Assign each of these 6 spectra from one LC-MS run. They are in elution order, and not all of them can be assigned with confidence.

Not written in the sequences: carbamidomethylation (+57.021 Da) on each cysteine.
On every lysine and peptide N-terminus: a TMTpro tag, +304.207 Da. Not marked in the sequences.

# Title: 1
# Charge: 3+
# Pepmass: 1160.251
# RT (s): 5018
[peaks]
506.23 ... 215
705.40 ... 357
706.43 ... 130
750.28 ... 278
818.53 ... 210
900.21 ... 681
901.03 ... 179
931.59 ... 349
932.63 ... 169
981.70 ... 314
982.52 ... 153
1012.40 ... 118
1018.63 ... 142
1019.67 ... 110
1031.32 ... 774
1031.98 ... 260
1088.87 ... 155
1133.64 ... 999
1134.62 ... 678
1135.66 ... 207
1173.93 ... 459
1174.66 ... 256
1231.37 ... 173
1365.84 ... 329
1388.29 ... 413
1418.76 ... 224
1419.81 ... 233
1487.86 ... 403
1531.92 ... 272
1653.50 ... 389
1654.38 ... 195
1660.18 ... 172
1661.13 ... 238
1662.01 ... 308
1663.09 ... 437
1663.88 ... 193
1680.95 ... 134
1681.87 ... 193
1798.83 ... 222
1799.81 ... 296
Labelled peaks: 506.23 -> y4, 705.40 -> b4, 706.43 -> b4 13C, 750.28 -> y6, 818.53 -> b5, 900.21 -> y12²⁺, 931.59 -> b6, 932.63 -> b6 13C, 981.70 -> y13²⁺, 1012.40 -> y8, 1018.63 -> b7, 1019.67 -> b7 13C, 1031.32 -> y14²⁺, 1088.87 -> y15²⁺, 1133.64 -> b8, 1134.62 -> b8 13C, 1173.93 -> y17²⁺, 1231.37 -> y18²⁺, 1418.76 -> b11, 1419.81 -> b11 13C, 1680.95 -> b13, 1798.83 -> y12, 1799.81 -> y12 13C
Match: ITADLLSN(+0.98)GIDVYPQKEFDEDSEDR 0.95
Chemical formula: C139[13C]14H238N32[15N]4O55 | Organism: Homo sapiens | Stretches of unproven order: I1-D4, G9-I10, P14-E17, F18-D19, E20-D21, S22-R25

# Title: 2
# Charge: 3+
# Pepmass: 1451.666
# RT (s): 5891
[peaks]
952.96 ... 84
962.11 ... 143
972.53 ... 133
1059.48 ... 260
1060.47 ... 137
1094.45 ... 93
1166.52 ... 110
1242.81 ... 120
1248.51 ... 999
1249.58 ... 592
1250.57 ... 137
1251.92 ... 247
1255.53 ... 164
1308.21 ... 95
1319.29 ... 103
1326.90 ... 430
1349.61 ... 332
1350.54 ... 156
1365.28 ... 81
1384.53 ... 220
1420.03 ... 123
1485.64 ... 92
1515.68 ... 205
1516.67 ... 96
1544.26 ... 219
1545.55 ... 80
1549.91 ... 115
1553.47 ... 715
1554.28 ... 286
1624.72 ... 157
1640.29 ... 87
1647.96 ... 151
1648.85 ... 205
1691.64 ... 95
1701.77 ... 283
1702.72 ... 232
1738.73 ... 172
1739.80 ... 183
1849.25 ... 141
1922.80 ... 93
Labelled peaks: 962.11 -> y17²⁺, 972.53 -> b6, 1059.48 -> b7, 1060.47 -> b7 13C, 1094.45 -> y9, 1166.52 -> b18²⁺, 1248.51 -> y11, 1249.58 -> y11 13C, 1251.92 -> b20²⁺, 1255.53 -> b9, 1308.21 -> b21²⁺, 1326.90 -> y24²⁺, 1349.61 -> y12, 1350.54 -> y12 13C, 1365.28 -> b22²⁺, 1384.53 -> b10, 1420.03 -> y25²⁺, 1485.64 -> y26²⁺, 1515.68 -> b11, 1516.67 -> b11 13C, 1544.26 -> b25-H2O²⁺, 1549.91 -> y27²⁺, 1553.47 -> b25²⁺, 1624.72 -> y14, 1647.96 -> y29²⁺, 1691.64 -> y30²⁺, 1701.77 -> b12, 1702.72 -> b12 13C, 1738.73 -> y15, 1739.80 -> y15 13C, 1922.80 -> y17
Match: TDSSNYSPVEMWN(+0.98)GGCQIVALNFQTPGPEMDVYQGR 0.70; alternatively another sequence or form 0.30

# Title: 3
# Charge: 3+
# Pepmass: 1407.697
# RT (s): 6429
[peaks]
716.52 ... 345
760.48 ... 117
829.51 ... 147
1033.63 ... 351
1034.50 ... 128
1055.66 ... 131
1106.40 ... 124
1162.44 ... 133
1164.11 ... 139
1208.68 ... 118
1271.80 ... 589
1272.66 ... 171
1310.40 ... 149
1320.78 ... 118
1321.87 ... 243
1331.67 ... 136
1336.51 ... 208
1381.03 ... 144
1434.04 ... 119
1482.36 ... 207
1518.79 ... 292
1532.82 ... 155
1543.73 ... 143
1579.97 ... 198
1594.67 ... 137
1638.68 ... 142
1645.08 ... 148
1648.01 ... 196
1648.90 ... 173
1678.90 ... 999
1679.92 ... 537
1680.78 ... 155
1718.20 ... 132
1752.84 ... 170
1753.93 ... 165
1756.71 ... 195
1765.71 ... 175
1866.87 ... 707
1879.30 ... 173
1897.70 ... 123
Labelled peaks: 716.52 -> y6, 829.51 -> y7, 1033.63 -> y9, 1034.50 -> y9 13C, 1162.44 -> y21²⁺, 1208.68 -> b8, 1271.80 -> y23²⁺, 1320.78 -> y12, 1518.79 -> y14, 1543.73 -> b25²⁺, 1579.97 -> b11, 1594.67 -> b26²⁺, 1648.01 -> y15, 1648.90 -> y15 13C, 1678.90 -> b12, 1679.92 -> b12 13C, 1752.84 -> b29²⁺, 1765.71 -> b13, 1866.87 -> b31²⁺
Match: ESPLSLYNEELVSMNVQGDYEPTDATGFININSLR picked at isotope +1 0.90
Chemical formula: C178[13C]7H288N44[15N]2O64S | Organism: Homo sapiens | Stretches of unproven order: E1-N8, E9-L11, N15-Y20, P22-T23, D24-A25, G27-F28, N30-I31, N32-R35

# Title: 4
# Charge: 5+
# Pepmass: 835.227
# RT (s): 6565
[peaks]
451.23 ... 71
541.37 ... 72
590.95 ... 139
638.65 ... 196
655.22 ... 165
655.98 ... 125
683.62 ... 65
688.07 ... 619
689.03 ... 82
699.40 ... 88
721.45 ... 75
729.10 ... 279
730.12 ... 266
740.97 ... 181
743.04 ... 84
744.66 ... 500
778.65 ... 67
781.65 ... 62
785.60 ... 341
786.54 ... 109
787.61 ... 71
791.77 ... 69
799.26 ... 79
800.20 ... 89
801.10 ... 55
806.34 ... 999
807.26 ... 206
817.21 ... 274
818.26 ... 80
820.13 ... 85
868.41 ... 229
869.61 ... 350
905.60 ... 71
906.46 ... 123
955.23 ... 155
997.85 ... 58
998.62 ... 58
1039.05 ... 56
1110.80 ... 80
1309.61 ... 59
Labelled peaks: 451.23 -> y1, 590.95 -> b7²⁺, 729.10 -> b9²⁺, 740.97 -> y17³⁺, 785.60 -> b10²⁺, 806.34 -> y19³⁺, 868.41 -> y21³⁺, 955.23 -> y23³⁺, 1110.80 -> y17²⁺, 1309.61 -> b8
Match: IFEEEEVEFISVPVPEFADSDPANIVHDFNK picked at isotope +1 0.85; alternatively another sequence or form 0.15
Chemical formula: C179[13C]14H286N38[15N]4O60 | Organism: Homo sapiens | Stretches of unproven order: I1-V7, S11-V12, P13-V14, P15-N30

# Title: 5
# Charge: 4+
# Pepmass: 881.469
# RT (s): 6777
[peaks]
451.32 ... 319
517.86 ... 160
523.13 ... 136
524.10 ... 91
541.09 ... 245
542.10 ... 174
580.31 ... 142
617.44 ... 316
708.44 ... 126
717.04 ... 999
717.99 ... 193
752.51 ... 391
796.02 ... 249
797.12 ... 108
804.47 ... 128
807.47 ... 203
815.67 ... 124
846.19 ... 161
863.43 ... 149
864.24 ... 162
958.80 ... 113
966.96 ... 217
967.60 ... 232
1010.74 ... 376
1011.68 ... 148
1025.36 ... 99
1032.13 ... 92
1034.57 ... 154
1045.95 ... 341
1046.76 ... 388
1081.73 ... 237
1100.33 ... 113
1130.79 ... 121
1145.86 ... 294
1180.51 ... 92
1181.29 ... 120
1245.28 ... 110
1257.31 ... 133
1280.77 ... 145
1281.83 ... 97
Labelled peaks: 451.32 -> y1, 580.31 -> y2, 617.44 -> b8²⁺, 708.44 -> y3, 717.04 -> y10²⁺, 752.51 -> y11²⁺, 804.47 -> b4, 807.47 -> y4, 966.96 -> y15²⁺, 1034.57 -> b6, 1045.95 -> b17²⁺ or y17²⁺, 1145.86 -> y19²⁺, 1180.51 -> b20²⁺, 1181.29 -> y20²⁺, 1245.28 -> y21²⁺, 1280.77 -> b22²⁺
Match: ELQEMVQAQ(+0.98)AASGEELAVAVAERVQEK 0.15; alternatively ELQEMVQAQAASGEELAVAVAER(+0.98)VQEK 0.10; alternatively another sequence or form 0.75

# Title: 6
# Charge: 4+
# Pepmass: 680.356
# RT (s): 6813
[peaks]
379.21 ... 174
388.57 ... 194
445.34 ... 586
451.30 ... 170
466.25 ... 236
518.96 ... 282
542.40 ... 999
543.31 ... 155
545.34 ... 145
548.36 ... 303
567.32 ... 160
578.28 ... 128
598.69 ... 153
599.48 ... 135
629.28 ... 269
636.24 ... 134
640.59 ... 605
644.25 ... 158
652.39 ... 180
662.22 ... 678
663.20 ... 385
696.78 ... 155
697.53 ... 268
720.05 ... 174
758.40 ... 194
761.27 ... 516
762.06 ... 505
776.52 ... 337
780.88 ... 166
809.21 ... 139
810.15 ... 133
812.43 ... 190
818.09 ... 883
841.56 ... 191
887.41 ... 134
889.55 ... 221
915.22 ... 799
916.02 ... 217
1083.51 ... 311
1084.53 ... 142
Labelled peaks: 379.21 -> y3, 466.25 -> y4, 518.96 -> b7²⁺, 542.40 -> y9²⁺, 548.36 -> b3, 598.69 -> y10²⁺, 629.28 -> y5, 696.78 -> b10²⁺, 720.05 -> y12²⁺, 758.40 -> y6, 761.27 -> b11²⁺, 776.52 -> b5, 818.09 -> b12²⁺, 841.56 -> y14²⁺, 887.41 -> y7, 889.55 -> b6, 915.22 -> y15²⁺, 1083.51 -> y9, 1084.53 -> y9 13C
Match: SGVEVLFNELEIPVEEYSFGR picked at isotope +1 0.99
Chemical formula: C118[13C]7H190N26[15N]2O39 | Organism: Homo sapiens | Stretches of unproven order: S1-V3, E4-V5, N8-E9, P13-V14, F19-R21

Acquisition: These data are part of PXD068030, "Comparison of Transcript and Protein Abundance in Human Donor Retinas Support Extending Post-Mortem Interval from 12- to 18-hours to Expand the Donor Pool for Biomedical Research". This sample is of Homo sapiens origin. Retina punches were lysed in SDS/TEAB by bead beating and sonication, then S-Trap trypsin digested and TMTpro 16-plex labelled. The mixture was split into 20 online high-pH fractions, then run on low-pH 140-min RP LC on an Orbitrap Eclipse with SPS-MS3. The sample: material: retina (macular punch inferior to fovea); mixed in multiplex: post-mortem interval 12 h and 18 h, 7 donors; fraction: high pH fraction 26% acetonitrile. The proteins had been digested by trypsin. Note that the data were acquired on Orbitrap Eclipse with CID fragmentation. The fragment scans are low resolution (about ±0.5 m/z).